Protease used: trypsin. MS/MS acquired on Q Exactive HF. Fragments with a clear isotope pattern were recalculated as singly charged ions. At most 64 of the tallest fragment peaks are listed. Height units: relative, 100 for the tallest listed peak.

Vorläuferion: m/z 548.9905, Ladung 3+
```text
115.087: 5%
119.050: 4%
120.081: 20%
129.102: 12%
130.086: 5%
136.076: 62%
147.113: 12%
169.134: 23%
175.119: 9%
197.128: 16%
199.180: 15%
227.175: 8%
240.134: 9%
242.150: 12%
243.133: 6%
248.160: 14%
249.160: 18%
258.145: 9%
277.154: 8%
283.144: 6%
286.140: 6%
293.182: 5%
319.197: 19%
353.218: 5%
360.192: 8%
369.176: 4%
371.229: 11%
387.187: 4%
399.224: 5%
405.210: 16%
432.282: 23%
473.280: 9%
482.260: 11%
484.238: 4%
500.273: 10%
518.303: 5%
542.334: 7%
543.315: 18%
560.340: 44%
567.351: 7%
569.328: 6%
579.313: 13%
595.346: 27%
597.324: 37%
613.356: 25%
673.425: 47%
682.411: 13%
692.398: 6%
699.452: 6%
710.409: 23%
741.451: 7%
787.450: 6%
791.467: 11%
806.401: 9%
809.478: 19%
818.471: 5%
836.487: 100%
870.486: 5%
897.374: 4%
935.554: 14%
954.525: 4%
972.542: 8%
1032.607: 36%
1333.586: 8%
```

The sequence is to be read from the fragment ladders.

Taking the precursor at m/z 548.9905 with its charge of 3+, we get a neutral mass of 1643.950 Da.

y series (read from the C-terminus; start 19.018, water plus a proton):
y1 147.113: +128.095 = K
y2 248.160: +101.047 = T
y3 319.197: +71.037 = A
y4 432.282: +113.085 = L/I
y5 560.340: +128.058 = Q
y6 673.425: +113.085 = L/I
y7 836.487: +163.062 = Y
y8 935.554: +99.067 = V
y9 1032.607: +97.053 = P
Step from the last y ion to MH+: 612.35 = an unread stretch

In the b series, reading runs from the N-terminus and begins at a proton (1.007):
b2 258.145: +257.138 = a gap that could be E + K, or R + T
b3 387.187: +129.042 = a mass that would fit E
b4 500.273: +113.086 = L/I
b5 613.356: +113.083 = L/I
b6 710.409: +97.053 = P
b7 809.478: +99.069 = V
b8 972.542: +163.064 = Y

These steps get as far as (257.138 Da)(129.042 Da)LLPVYLQLATK, leaving the gaps open. L is written for L/I.

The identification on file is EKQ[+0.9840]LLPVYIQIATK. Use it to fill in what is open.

257.138 = EK (calculated 257.138)
129.042 = Q[+0.9840] (calculated 129.043)
Calculated mass 1643.950 Da; observed 1643.950 Da.

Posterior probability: 99%
Interpreted peaks:
mz,ion
129.102,y1-H2O
130.086,y1-NH3
136.076,Imm-Y
147.113,y1
169.134,internal-PV-CO
197.128,internal-PV
199.180,internal-LL-CO
227.175,internal-LL
240.134,b2-H2O
242.150,internal-IQ
243.133,internal-Q[+0.9840]L
248.160,y2
249.160,internal-YI-CO
258.145,b2
277.154,internal-YI
319.197,y3
360.192,internal-PVY
369.176,b3-H2O
371.229,internal-KQ[+0.9840]L
387.187,b3
405.210,internal-YIQ
432.282,y4
482.260,b4-H2O
500.273,b4
542.334,y5-H2O
543.315,b9++
560.340,y5
595.346,b5-H2O
613.356,b5
673.425,y6
682.411,a6
692.398,b6-H2O
710.409,b6
791.467,b7-H2O
809.478,b7
818.471,y7-H2O
836.487,y7
935.554,y8
954.525,b8-H2O
972.542,b8
1032.607,y9